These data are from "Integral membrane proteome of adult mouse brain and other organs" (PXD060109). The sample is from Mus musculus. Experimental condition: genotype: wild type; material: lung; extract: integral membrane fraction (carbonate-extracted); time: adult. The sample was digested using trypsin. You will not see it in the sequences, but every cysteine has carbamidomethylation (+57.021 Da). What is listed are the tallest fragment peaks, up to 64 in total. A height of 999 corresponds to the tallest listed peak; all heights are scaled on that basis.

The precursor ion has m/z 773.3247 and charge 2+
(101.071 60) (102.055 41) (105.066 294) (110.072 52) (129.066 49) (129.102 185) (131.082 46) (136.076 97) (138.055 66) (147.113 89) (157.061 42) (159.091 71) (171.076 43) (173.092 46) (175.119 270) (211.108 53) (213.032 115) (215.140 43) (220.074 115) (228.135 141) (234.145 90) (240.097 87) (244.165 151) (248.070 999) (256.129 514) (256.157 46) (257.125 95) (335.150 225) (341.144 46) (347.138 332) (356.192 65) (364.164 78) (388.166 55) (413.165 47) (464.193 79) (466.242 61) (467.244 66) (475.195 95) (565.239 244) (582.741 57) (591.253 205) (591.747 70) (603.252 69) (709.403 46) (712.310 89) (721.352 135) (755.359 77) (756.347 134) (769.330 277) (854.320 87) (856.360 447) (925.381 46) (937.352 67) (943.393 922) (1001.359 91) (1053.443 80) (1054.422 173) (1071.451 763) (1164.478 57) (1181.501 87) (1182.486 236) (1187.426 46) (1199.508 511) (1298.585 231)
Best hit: SCVQQSSGFTECR (99%)
Mods: only the fixed ones | Molecular formula: C60H96N20O24S2 | Precursor error: +0.0 ppm | Share of listed intensity explained: 68% | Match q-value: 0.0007 | Source protein: Claudin-18 (Cldn18, P56857) | Protein positions: 52-64 | Precursor neutral mass: 1544.635 Da
Peak annotations: b2 (248.070) | y8 (943.393) | y9 (1071.451) | y10 (1199.508) | y7 (856.360) | b3 (347.138) | y6 (769.330) | y1 (175.119) | y4 (565.239) | y10-NH3 (1182.486) | y11 (1298.585) | y2 (335.150) | y10-H2O^2+ (591.253) | y9-NH3 (1054.422) | internal-VQ (228.135) | a2 (220.074) | b4 (475.195) | internal-QQ (257.125) | y5 (712.310) | y10-H2O (1181.501) | y9-H2O (1053.443) | y3 (464.193) | y10-NH3^2+ (591.747) | b5 (603.252) | internal-VQQ (356.192) | Q immonium (101.071) | internal-CVQ (388.166) | y8-H2O (925.381) | E immonium (102.055)